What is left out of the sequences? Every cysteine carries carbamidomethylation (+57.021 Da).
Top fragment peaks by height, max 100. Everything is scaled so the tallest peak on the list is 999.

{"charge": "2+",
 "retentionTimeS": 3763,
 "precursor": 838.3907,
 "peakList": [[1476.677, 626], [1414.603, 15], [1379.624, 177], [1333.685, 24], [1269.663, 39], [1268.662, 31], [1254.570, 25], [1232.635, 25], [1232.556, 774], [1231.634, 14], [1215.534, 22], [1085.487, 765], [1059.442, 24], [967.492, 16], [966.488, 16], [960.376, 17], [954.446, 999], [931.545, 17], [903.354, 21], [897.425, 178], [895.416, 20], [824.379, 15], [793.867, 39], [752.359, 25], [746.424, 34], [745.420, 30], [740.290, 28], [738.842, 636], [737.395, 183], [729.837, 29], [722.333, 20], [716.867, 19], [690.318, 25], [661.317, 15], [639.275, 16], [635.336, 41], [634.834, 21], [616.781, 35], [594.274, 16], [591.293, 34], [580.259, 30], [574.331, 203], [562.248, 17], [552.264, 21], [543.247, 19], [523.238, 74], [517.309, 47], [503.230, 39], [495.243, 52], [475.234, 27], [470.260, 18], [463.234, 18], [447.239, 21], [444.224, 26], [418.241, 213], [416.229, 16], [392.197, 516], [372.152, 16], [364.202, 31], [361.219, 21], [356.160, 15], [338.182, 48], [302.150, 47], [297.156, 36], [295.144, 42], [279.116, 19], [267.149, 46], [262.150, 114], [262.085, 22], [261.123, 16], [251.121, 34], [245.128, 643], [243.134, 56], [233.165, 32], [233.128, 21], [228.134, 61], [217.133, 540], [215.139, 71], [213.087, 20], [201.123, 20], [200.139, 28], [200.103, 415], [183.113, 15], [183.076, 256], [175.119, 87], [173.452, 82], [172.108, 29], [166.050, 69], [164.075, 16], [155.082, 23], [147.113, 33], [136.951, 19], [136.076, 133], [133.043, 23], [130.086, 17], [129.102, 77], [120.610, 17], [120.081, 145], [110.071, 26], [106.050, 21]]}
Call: AQPFFMGCYGVGVSR [secure]
PTMs: only the fixed ones
Elemental formula: C75H110N20O20S2
Calculated mass: 1674.7647 Da
Mass error: +1.3 ppm
Explained intensity: 83%
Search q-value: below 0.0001
From protein: Proline--tRNA ligase (proS, A0AA86ALQ0)
Location: 434-448
Measured neutral mass: 1674.767 Da
Explained peaks:
  175.119 y1
  262.150 y2
  361.219 y3
  418.241 y4
  517.309 y5
  574.331 y6
  737.395 y7
  897.425 y8
  954.446 y9
  1085.487 y10
  543.247 y10(2+)
  1232.556 y11
  616.781 y11(2+)
  1379.624 y12
  690.318 y12(2+)
  1476.677 y13
  738.842 y13(2+)
  200.103 b2
  297.156 b3
  444.224 b4
  591.293 b5
  722.333 b6
  1215.534 y11-NH3
  729.837 y13-H2O(2+)
  793.867 y14-H2O(2+)
  183.076 b2-NH3
  172.108 a2
  416.229 a4
  217.133 internal PF-CO
  245.128 internal PF
  251.121 internal FM-CO
  267.149 internal FF-CO
  279.116 internal FM
  295.144 internal FF
  392.197 internal PFF
  523.238 internal PFFM
  580.259 internal PFFMG
  740.290 internal PFFMGC
  120.081 F immonium
  133.043 C(cam) immonium
  136.076 Y immonium

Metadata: Species in the dataset: Sulfurospirillum multivorans and Sulfurospirillum cavolei NBRC 109482. Recorded for this sample: material: cells; extract: crude extract, short SDS gel cleanup. Protease for the digest: trypsin. Precursors were fragmented using HCD; instrument: Orbitrap Fusion.